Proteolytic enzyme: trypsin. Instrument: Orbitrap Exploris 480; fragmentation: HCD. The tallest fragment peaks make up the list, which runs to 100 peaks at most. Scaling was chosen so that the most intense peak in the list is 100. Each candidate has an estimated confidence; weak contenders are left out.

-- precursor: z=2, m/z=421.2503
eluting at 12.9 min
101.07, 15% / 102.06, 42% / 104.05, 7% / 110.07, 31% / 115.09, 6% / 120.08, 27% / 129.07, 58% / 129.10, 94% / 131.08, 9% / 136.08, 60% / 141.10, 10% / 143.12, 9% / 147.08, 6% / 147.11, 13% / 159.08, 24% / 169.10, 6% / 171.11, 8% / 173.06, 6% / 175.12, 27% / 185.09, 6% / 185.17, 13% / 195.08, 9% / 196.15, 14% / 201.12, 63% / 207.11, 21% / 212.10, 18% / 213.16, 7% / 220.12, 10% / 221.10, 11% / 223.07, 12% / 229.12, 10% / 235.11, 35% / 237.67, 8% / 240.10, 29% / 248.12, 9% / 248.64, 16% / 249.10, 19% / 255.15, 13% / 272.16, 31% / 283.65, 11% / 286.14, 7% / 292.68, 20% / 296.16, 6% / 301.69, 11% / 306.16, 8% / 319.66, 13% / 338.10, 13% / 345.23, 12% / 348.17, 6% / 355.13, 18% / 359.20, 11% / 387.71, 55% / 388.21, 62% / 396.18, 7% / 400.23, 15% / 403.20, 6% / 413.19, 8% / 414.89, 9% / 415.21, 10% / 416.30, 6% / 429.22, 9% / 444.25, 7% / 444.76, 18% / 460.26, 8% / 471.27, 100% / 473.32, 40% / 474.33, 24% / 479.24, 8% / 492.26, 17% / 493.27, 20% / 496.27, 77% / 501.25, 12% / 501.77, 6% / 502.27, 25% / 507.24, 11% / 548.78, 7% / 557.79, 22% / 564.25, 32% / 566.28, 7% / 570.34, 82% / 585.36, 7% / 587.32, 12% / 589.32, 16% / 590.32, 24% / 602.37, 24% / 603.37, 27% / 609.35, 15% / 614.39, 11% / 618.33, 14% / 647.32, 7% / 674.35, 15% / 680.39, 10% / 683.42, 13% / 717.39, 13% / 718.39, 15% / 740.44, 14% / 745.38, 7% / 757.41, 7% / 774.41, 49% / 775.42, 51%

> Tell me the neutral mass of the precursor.
840.486 Da, where the mass equals 2 times (m/z − 1.00728).

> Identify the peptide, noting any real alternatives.
TGLVAQPR
Certainty: near certain
Other contenders: none close

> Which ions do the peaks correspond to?
y1 at 175.12 | y3 at 400.23 | y4 at 471.27 | y5 at 570.34 | y6 at 683.42 | y7 at 740.44 | b2 at 159.08 | b3 at 272.16 | y2-17 at 255.15 | a2 at 131.08 | imm. Q at 101.07